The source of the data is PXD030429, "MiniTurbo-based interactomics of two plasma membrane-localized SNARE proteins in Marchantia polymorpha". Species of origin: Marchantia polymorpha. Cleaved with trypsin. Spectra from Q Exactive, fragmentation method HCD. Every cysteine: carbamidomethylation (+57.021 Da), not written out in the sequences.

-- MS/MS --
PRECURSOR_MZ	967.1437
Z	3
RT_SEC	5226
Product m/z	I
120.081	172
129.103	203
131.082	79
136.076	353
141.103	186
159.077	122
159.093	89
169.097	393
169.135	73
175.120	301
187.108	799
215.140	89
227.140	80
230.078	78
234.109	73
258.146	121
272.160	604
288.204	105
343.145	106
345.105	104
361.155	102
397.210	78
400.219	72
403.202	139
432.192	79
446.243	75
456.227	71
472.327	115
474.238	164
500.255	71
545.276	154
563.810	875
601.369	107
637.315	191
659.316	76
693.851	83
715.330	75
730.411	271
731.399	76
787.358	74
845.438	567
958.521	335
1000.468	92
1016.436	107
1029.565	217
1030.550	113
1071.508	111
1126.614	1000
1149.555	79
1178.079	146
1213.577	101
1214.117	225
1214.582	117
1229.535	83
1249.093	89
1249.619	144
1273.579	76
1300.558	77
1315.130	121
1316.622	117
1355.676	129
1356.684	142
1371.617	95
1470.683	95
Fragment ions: [(175.120, "y1 +R"), (288.204, "y2 +I"), (472.327, "y4 +AL"), (601.369, "y5 +E"), (730.411, "y6 +E"), (845.438, "y7 +D"), (958.521, "y8 +I"), (1029.565, "y9 +A"), (1126.614, "y10 +P"), (563.810, "y10^2"), (1355.676, "y13 +GGD"), (1071.508, "y19^2"), (1149.555, "y21^2 +GV"), (1178.079, "y22^2 +G"), (1213.577, "y23^2 +A"), (159.077, "b2 +SA"), (272.160, "b3 +I"), (403.202, "b4 +M"), (474.238, "b5 +A"), (545.276, "b6 +A"), (659.316, "b8 +GG"), (1316.622, "b13"), (456.227, "b5-18"), (131.082, "a2"), (446.243, "a5"), (141.103, "int PA-28"), (169.097, "int PA"), (230.078, "int DGG"), (258.146, "int KE"), (345.105, "int DGGD"), (397.210, "int DPAI"), (159.093, "imm W"), (1356.684, "y13 iso1")]
Putative peptide: SAIMAAGGVWDKELDGGDPAIDEEALIR
Certainty: very strong, 99%
Mods: none | Chemical formula: C125H199N33O44S | Calculated monoisotopic mass: 2898.4069 Da | Precursor error: +0.8 ppm | Share of listed intensity explained: 63% | Bonds covered: 19 of 27 | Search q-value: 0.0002 | Observed mass: 2898.409 Da | Order not shown by the fragments: S1-A2, W10-E13, L14-D15, G16-D18, A25-L26